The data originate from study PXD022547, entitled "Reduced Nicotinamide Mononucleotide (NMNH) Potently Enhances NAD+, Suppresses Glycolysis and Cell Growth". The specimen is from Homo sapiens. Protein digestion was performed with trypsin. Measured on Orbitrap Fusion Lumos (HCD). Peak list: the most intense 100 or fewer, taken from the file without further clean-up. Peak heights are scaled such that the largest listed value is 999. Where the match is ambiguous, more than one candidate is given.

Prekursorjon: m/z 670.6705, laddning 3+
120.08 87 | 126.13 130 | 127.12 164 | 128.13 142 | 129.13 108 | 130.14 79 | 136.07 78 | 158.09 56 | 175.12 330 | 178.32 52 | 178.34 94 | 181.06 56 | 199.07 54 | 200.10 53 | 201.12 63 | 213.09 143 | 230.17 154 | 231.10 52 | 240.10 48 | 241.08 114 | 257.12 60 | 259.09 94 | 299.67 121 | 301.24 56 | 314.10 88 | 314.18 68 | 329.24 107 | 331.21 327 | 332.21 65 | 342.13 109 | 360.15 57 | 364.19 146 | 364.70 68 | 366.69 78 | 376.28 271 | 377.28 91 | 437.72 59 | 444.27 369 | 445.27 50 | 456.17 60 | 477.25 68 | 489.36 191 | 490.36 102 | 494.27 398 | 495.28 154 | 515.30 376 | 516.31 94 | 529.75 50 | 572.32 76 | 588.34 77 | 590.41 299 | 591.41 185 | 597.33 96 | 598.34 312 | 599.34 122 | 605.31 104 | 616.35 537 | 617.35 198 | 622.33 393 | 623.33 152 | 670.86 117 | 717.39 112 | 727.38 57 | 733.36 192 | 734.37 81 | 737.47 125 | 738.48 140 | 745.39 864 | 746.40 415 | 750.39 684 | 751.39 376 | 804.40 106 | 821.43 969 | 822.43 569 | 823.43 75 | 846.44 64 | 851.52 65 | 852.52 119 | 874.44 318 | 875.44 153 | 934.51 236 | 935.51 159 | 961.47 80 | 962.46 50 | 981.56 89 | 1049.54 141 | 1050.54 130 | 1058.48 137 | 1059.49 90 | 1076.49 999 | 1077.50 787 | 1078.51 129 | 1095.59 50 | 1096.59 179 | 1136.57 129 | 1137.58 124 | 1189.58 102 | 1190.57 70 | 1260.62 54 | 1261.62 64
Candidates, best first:
1. (+229.16)-VDATEESDLAQQYGVR, 0.99
Monoisotopic mass: 2008.9905 Da; Matched intensity: 80%; Protein: Protein disulfide-isomerase (P4HB, P07237); Taxon: Homo sapiens; Neutral mass: 2008.990 Da; Residues the ladder does not order: G14-V15
Interpreted peaks: {"175.12": "y(1)", "331.21": "y(3)", "494.27": "y(4)", "622.33": "y(5)", "750.39": "y(6)", "821.43": "y(7)", "934.51": "y(8)", "1049.54": "y(9)", "1136.57": "y(10)", "329.24": "b(1)", "444.27": "b(2)", "515.30": "b(3)", "616.35": "b(4)", "745.39": "b(5)", "874.44": "b(6)", "961.47": "b(7)", "1076.49": "b(8)", "1189.58": "b(9)", "1260.62": "b(10)", "158.09": "y(1)-NH3", "314.18": "y(3)-NH3", "477.25": "y(4)-NH3", "605.31": "y(5)-NH3", "733.36": "y(6)-NH3", "804.40": "y(7)-NH3", "598.34": "b(4)-H2O", "727.38": "b(5)-H2O", "1058.48": "b(8)-H2O", "301.24": "a(1)", "717.39": "a(5)", "846.44": "a(6)", "200.10": "int(AQ)", "213.09": "int(TE-H2O)", "231.10": "int(TE)", "241.08": "int(EE-H2O)", "257.12": "int(QQ)", "259.09": "int(EE)", "136.07": "immonium Y", "230.17": "tag ion", "126.13": "reporter", "127.12": "reporter", "128.13": "reporter", "129.13": "reporter", "130.14": "reporter", "332.21": "y(3)+i", "445.27": "b(2)+i", "495.28": "y(4)+i", "516.31": "b(3)+i", "599.34": "b(4)-H2O+i", "617.35": "b(4)+i", "623.33": "y(5)+i", "734.37": "y(6)-NH3+i", "746.40": "b(5)+i", "751.39": "y(6)+i", "822.43": "y(7)+i", "823.43": "y(7)+2i", "875.44": "b(6)+i", "935.51": "y(8)+i", "962.46": "b(7)+i", "1050.54": "y(9)+i", "1059.49": "b(8)-H2O+i", "1077.50": "b(8)+i", "1078.51": "b(8)+2i", "1137.58": "y(10)+i", "1190.57": "b(9)+i", "1261.62": "b(10)+i"}